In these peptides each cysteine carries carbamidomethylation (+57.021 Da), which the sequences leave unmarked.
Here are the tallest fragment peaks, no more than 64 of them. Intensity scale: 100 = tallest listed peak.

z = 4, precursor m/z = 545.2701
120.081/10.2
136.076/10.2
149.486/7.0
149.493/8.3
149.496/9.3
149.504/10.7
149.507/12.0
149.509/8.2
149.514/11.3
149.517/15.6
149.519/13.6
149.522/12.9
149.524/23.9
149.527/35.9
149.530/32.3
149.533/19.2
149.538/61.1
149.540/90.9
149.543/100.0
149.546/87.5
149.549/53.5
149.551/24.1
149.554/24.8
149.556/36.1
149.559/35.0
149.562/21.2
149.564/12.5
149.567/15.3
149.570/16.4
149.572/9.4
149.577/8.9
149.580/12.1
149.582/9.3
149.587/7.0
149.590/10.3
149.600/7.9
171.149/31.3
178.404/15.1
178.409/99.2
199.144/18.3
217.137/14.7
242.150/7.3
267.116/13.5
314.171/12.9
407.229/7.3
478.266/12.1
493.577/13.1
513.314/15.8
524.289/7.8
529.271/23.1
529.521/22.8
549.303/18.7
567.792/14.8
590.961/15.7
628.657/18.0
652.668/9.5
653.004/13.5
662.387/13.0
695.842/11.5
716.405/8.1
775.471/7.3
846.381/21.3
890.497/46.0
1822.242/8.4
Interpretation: M[+15.9949]FLSYCILHGSHGGGLASVR
Reliability: probable, 90%
PTMs: oxidation on M1; Error: +0.1 ppm; Explained intensity: 11%; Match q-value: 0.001; From protein: DmX-like protein 1 (DMXL1, Q9Y485); Precursor neutral mass: 2177.051 Da; Order not shown by the fragments: M1-F2, S4-L8, H9-G10, S11-H12, G13-R20
What each peak is: 716.405 is y8+ | 314.171 is y10+++ | 567.792 is y12++ | 590.961 is y17+++ | 628.657 is y18+++ | 267.116 is a2+ | 529.271 is precursor-CH4SO++++ | 120.081 is immonium F | 136.076 is immonium Y | 529.521 is precursor-CH4SO++++ 13C

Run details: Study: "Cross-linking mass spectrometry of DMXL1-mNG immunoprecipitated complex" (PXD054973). Sampled organism(s): Homo sapiens. The sample: strain: U2OS; material: cells; genotype: DMXL1-mNeonGreen tagged; extract: anti-mNeonGreen immunoprecipitate, DSSO cross-linked peptides. The peptides result from digestion with trypsin. Precursors were fragmented using HCD; instrument: Orbitrap Fusion Lumos.